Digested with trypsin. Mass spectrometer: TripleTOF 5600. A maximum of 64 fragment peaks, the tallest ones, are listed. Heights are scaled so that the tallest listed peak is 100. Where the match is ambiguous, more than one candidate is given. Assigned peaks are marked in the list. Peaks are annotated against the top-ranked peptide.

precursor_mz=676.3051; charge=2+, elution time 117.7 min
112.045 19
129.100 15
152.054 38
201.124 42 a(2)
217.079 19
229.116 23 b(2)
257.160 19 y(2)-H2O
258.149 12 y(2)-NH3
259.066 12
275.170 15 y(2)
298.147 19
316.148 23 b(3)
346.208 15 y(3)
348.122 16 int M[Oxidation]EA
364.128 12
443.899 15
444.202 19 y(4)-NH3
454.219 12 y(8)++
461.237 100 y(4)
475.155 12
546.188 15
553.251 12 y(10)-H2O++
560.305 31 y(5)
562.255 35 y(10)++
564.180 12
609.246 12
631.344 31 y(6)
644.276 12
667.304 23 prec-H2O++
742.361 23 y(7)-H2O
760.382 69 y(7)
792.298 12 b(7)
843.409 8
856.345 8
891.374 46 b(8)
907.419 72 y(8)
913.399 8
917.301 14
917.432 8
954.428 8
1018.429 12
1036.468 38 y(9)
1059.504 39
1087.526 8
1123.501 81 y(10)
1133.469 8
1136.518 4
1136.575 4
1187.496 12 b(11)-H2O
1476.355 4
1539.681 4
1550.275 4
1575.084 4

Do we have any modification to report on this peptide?
Yes, this peptide has oxidation on M5.

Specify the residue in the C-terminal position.
Lysine (K).

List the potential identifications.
{"DLSEM[Oxidation]EAVDAQK": "99%"}